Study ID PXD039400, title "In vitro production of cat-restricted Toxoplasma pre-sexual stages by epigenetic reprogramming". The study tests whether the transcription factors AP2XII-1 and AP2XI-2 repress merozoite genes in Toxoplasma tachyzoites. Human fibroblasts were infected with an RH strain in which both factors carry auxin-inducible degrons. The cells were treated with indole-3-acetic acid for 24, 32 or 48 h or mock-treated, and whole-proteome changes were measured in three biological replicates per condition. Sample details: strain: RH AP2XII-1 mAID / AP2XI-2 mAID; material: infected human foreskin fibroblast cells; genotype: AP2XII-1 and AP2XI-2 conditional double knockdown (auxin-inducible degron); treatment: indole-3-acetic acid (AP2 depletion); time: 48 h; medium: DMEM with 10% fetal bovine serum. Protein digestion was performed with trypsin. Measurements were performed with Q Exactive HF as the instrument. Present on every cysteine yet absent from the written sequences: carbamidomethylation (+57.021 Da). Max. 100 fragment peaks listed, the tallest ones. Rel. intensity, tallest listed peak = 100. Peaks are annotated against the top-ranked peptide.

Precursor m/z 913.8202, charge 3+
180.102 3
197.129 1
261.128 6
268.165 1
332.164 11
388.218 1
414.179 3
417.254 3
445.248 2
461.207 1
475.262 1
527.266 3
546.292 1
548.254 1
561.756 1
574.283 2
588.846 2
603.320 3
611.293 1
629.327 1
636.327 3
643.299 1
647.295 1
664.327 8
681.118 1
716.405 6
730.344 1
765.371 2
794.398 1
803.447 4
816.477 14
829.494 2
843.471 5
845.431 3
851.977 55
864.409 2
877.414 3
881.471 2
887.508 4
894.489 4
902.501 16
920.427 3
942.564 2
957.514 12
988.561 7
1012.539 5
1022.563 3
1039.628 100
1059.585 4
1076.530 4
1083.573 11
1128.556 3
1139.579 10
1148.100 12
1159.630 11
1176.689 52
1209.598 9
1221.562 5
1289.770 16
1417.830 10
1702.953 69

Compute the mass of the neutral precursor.
2738.439 Da [(m/z − 1.00728) × 3].

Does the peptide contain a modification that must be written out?
Reportable modification: yes; oxidation on M2.

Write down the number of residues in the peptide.
Length: 24 residues.

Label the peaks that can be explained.
475.26 y4
603.32 y5
716.41 y6
829.49 y7
942.56 y8
1039.63 y9
1176.69 y10
588.85 y10^2+
1289.77 y11
1417.83 y12
803.45 y14^2+
1702.95 y15
851.98 y15^2+
902.50 y16^2+
1083.57 y19^2+
1148.10 y20^2+
261.13 b2
332.16 b3
445.25 b4
574.28 b5
843.47 y15-NH3^2+
957.51 y17-H2O^2+
1139.58 y20-NH3^2+
197.13 b2-CH4SO
268.17 b3-CH4SO
417.25 a4
546.29 a5
414.18 int. PGMQ
461.21 int. M[+15.9949]AIE
527.27 int. PGMQI
664.33 int. PGMQIH

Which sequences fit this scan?
IM[+15.9949]AIESFQTPGMQIHPLLLQNVSR (99%)

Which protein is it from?
RNA helicase (BN1205_067220, B9PMM2, Toxoplasma gondii), residues 224 to 247.

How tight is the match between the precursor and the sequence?
With a calculated m/z of 913.8155, the error comes to +5.1 ppm.

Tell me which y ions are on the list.
y4, y5, y6, y7, y8, y9, y10, y11, y12, y14, y15, y16, y19 and y20.

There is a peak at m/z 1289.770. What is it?
The ion y11 accounts for m/z 1289.770: the last 11 residues (IHPLLLQNVSR), charge 1+.